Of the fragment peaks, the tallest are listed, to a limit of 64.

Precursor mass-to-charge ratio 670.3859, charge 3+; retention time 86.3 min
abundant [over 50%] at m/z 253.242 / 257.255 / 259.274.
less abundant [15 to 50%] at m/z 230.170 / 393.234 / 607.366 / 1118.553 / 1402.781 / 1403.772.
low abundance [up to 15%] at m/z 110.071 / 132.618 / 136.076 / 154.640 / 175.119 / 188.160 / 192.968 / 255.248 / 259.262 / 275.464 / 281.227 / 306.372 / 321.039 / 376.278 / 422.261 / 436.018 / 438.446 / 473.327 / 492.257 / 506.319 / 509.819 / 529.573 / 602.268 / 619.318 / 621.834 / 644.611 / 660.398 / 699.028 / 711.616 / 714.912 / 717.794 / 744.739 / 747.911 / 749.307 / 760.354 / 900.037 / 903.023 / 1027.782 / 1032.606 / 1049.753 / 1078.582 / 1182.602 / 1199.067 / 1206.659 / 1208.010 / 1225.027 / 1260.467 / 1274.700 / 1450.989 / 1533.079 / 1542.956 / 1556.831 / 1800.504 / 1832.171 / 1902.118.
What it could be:
  (tmt)-YITPVSSVQSGEK(tmt)R 0.90
PTMs: a TMT 6/10/11-plex tag on the N-terminus and a TMT 6/10/11-plex tag on K13; Chemical formula: C83[13C]8H151N21[15N]2O27; Bonds covered: 6 of 13; Taxon: Mytilus galloprovincialis; Neutral mass: 2008.136 Da; Residues whose order the peaks leave open: P4-V5, V8-K13
Peak annotations: {"136.076": "Imm-Y", "175.119": "y1", "230.170": "intact tag", "393.234": "b1", "506.319": "b2", "607.366": "b3", "1032.606": "y7", "1206.659": "y9", "1402.781": "y11"}

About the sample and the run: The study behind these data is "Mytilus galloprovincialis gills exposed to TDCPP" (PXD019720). The sample is from Mytilus galloprovincialis. Proteins were digested with trypsin. Instrument | LTQ Orbitrap Elite.